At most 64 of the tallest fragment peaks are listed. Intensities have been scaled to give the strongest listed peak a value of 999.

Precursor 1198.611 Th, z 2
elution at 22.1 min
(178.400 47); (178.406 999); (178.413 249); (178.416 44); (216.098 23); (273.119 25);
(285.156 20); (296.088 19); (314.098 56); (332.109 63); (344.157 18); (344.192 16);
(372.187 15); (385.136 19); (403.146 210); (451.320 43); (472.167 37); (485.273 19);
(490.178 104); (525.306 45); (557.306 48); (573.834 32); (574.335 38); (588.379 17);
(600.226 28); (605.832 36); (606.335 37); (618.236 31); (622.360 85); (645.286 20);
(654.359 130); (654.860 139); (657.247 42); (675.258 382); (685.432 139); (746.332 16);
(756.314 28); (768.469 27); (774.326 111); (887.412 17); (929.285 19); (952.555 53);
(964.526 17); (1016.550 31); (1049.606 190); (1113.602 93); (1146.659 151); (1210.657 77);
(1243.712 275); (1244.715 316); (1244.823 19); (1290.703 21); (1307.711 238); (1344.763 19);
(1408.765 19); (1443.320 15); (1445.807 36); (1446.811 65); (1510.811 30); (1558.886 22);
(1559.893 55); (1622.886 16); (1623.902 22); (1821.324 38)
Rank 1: (ac)-SSDASQGVITTPPPPSM(ox)PHK(tmtpro)
Confidence: very strong, 99%
Modified residues: acetylation on the N-terminus, oxidation on M17 and a TMTpro tag on K20
Chemical formula: C97[13C]7H167N25[15N]2O35S
Protein: Gamma-adducin (ADD3, Q9UEY8)
Protein positions: 2-21
Protein's organism: Homo sapiens
Residues the ladder does not order: S1-D3, P15-M17
Fragment assignments:
  273.119 int SQG
  285.156 int QGV
  314.098 b3-H2O
  332.109 b3
  344.157 int ASQG
  372.187 int SQGV
  385.136 b4-H2O
  403.146 b4
  451.320 y1
  472.167 b5-H2O
  490.178 b5
  588.379 y2
  600.226 b6-H2O
  618.236 b6
  657.247 b7-H2O
  675.258 b7
  685.432 y3
  746.332 a8
  756.314 b8-H2O
  768.469 y4-CH4SO
  774.326 b8
  887.412 b9
  952.555 y6-CH4SO
  1016.550 y6
  1049.606 y7-CH4SO
  1113.602 y7
  1146.659 y8-CH4SO
  1210.657 y8
  1243.712 y9-CH4SO
  1244.715 y9-CH4SO M+1
  1307.711 y9
  1344.763 y10-CH4SO
  1408.765 y10
  1445.807 y11-CH4SO
  1558.886 y12-CH4SO
  1622.886 y12
  1623.902 y12 M+1

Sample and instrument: The sample was sourced from Homo sapiens. The sample: strain: HCT116; material: cell lysate; extract: soluble fraction after 48-58 °C heat gradient; multiplexed treatments: water control, O-acetyl-ADP-ribose, ADP-ribose, nicotinamide, NAD, AMP (1 mM each). Protease for the digest: trypsin. Peptides were fragmented with HCD and the spectra were recorded on Orbitrap Fusion Lumos.